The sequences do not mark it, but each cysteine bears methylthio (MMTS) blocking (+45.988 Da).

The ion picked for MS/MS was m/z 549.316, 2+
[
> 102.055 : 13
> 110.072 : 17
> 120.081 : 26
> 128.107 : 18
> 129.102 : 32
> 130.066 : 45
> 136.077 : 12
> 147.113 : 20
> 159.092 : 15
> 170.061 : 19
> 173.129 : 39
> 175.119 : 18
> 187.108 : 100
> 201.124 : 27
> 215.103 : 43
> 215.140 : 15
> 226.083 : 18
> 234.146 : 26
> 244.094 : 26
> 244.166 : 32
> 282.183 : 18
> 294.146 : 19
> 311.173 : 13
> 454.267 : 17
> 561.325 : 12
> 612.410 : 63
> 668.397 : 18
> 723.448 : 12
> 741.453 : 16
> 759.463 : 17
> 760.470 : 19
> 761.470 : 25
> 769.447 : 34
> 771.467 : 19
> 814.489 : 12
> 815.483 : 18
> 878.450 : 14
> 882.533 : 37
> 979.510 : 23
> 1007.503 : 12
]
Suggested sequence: ENIEPLAIAK
Chance of being right: 90%
Elemental formula: C49H84N12O16
Share of listed intensity explained: 25%
Bonds covered: 4 of 9
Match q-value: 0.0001
Species: Saccharomyces cerevisiae
What each peak is: y1+ 147.113 | y6+ 612.410 | y7+ 741.453 | b2+ 244.094 | y1-H2O+ 129.102 | y2-NH3+ 201.124 | y7-H2O+ 723.448 | b2-H2O+ 226.083 | a1+ 102.055 | PLA internal 282.183

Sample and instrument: The sample was prepared from Saccharomyces cerevisiae. Experimental condition: material: mitochondria; method: Orbitrap Exploris 480, DDA positive mode. The enzyme used for digestion was trypsin.